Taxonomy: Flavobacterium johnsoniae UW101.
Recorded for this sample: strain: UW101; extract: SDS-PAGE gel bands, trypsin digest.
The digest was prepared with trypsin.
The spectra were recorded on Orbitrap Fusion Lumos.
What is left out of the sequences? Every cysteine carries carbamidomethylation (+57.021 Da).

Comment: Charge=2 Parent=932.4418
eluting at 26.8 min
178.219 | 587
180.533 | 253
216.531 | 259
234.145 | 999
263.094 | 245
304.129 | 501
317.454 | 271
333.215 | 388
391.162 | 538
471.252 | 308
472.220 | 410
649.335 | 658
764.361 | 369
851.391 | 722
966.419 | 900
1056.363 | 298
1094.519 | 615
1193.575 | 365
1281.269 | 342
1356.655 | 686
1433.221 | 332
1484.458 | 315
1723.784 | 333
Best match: GTYSVYVKDSN(deam)GCVVSK
Reliability: 98%
Modifications: deamidation on N11; Chemical formula: C80H126N20O29S; Monoisotopic mass: 1862.8720 Da; Mass error: -1.6 ppm; Protein match: Secretion system C-terminal sorting domain-containing protein (Fjoh_1269, A5FKG0); Position in protein: 455-471; Measured neutral mass: 1862.869 Da
Peak identities:
* 234.15 = y2
* 966.42 = y9
* 851.39 = y8
* 1356.66 = y12
* 649.34 = y6
* 1094.52 = y10
* 391.16 = b4-H2O
* 304.13 = b3-H2O
* 333.22 = y3
* 764.36 = y7
* 1193.58 = y11